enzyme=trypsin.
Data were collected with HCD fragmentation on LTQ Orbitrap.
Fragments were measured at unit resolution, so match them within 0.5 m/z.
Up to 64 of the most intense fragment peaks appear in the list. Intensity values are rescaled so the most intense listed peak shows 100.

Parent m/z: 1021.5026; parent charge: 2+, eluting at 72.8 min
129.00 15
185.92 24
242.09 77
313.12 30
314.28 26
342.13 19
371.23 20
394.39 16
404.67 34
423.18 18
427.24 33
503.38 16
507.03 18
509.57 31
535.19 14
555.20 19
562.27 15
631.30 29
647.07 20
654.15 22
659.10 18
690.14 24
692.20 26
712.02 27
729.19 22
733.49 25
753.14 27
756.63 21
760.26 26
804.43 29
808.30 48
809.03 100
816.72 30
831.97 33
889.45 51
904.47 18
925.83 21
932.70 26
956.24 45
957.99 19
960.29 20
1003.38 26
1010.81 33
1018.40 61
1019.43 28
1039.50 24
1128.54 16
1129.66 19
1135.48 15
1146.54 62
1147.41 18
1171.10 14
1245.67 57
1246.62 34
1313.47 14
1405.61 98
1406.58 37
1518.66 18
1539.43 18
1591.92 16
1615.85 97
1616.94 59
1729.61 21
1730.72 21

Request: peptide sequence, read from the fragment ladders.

At charge 2+, a precursor m/z of 1021.5026 gives a neutral mass of 2040.991 Da.

y ladder as read from the C-terminus, with water plus a proton (19.018) as the base:
y? 503.38: +484.36 = a stretch that the mass alone does not identify
y? 631.30: +127.92 = K/Q
y? 889.45: +258.15 = a gap consistent with E + E
y? 1018.40: +128.95 = E
y? 1146.54: +128.14 = K/Q
y? 1245.67: +99.13 = V
y? 1405.61: +159.94 = C(+57.02)
y? 1518.66: +113.05 = L/I
y? 1615.85: +97.19 = P
MH+ minus the last y ion: 426.15 = a stretch that the mass alone does not identify

Reading from the N-terminal end, the b series starts at a proton (1.007):
b2 242.09: +241.08 = tentatively K/Q + L/I, order unknown
b3 313.12: +71.03 = A
b4 427.24: +114.12 = N

Reading, N- to C-terminus: (241.08 Da)ANPLC(+57.02)V(K/Q)E(258.15 Da)(K/Q)(484.36 Da) (unresolved stretches are given as masses). I and L are not distinguished.

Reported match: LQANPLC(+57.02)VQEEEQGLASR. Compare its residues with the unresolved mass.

The gap of 241.08 is LQ, calculated 241.143.
The gap of 258.15 is EE, calculated 258.085.
The gap of 484.36 is GLASR, calculated 484.276.
Peptide mass: 2040.990 Da (calculated).

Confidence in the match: 99%
Annotated peaks:
b2	242.09
b3	313.12
b4	427.24
y5	503.38
y9^2	509.57
y6	631.30
y7 or y13^2	760.26
y14^2	808.30
y8	889.45
y9	1018.40
y9+i	1019.43
y10-H2O	1128.54
b10-H2O	1135.48
y10	1146.54
y10+i	1147.41
y11	1245.67
y11+i	1246.62
y12	1405.61
y12+i	1406.58
y13	1518.66
y14	1615.85
y14+i	1616.94